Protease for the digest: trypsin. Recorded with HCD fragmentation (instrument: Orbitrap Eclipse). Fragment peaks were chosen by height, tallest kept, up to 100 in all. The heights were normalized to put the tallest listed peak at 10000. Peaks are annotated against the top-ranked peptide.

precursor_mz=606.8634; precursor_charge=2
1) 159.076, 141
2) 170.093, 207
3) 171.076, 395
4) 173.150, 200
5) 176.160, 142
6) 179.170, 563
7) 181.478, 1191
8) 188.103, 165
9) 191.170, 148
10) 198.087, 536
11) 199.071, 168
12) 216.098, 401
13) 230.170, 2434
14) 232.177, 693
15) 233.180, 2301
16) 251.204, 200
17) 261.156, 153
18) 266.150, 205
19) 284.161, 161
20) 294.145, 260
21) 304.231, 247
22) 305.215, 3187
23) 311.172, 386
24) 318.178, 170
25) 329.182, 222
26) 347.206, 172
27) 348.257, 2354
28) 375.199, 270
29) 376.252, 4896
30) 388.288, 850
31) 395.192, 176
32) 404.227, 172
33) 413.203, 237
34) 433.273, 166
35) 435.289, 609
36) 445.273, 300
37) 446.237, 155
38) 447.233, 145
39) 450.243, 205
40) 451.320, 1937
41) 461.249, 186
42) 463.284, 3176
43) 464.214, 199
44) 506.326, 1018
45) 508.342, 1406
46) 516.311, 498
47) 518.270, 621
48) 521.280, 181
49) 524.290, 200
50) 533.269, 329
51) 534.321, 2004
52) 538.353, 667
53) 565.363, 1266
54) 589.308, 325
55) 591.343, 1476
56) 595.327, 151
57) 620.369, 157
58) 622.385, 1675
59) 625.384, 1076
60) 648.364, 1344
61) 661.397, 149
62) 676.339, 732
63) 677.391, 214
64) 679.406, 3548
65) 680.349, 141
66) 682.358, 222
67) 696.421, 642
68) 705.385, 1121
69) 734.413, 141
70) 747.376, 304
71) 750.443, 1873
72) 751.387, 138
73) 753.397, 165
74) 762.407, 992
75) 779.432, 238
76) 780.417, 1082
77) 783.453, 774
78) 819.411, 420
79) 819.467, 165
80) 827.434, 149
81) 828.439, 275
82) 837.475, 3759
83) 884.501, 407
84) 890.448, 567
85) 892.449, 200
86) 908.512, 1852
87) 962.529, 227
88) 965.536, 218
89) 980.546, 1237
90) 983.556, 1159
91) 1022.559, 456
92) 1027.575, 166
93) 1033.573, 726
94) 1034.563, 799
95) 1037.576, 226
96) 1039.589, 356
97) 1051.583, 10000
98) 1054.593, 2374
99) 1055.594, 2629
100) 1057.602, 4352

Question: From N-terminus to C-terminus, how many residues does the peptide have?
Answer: 8 amino acid residues.

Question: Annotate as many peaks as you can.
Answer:
ion	m/z
y1	451.320
y2	508.342
y3	565.363
y4	622.385
y5	679.406
y6	750.443
y7	837.475
b1	376.252
b2	463.284
b3	534.321
b4	591.343
b5	648.364
b6	705.385
b7	762.407
y7-H2O	819.467
b2-H2O	445.273
b3-H2O	516.311
a1	348.257
a2	435.289
a3	506.326
a5	620.369
a6	677.391
a7	734.413
int. SAG-H2O	198.087
int. SAG	216.098
cleaved tag	305.215

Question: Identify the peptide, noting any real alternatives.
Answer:
  (tmtpro)-ASAGGGGK(tmtpro) (99%)

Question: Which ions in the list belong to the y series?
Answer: y1, y2, y3, y4, y5, y6 and y7.

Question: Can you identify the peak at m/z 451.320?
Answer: mz=451.320; ion=y1; description=the last residue (K), charge 1+

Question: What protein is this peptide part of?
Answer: Propionyl-CoA carboxylase alpha chain, mitochondrial (PCCA, P05165, Homo sapiens), residues 220 to 227 (not unique: other genes encoding it, 1).

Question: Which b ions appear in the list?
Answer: b1, b2, b3, b4, b5, b6 and b7.